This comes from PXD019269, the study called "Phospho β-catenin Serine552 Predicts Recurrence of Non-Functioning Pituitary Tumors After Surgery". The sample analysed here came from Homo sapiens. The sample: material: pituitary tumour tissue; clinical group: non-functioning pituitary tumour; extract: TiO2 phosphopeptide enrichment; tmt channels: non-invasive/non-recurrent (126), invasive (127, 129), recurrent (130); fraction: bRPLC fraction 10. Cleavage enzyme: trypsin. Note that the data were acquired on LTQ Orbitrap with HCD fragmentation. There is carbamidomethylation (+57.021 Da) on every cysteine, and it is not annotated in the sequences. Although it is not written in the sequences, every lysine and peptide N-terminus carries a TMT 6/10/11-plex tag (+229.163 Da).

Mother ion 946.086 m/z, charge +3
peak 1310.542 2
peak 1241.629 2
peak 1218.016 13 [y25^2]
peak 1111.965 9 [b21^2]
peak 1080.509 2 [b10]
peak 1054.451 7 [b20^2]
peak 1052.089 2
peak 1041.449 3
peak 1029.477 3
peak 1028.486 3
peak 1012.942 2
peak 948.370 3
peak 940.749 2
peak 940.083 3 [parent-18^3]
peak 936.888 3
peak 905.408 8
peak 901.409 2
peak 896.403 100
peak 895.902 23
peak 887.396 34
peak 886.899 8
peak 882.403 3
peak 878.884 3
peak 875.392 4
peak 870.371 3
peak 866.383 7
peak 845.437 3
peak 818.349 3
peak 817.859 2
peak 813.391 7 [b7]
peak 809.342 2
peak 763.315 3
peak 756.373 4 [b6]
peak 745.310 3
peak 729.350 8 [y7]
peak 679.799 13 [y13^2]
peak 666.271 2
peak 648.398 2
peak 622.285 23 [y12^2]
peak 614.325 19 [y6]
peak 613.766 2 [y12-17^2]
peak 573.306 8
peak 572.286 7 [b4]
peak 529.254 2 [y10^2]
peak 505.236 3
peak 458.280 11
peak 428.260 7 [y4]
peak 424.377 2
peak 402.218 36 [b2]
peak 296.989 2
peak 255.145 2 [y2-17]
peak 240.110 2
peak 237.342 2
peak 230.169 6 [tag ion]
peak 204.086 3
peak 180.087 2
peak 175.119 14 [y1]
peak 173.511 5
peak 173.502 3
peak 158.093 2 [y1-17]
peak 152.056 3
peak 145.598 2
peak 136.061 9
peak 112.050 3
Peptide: GDP[Oxidation]GPSGPP[Oxidation]GP[Oxidation]P[Oxidation]GDDGERGDDGEVGPR, 0.65 or other, 0.35
Neutral mass: 2835.236 Da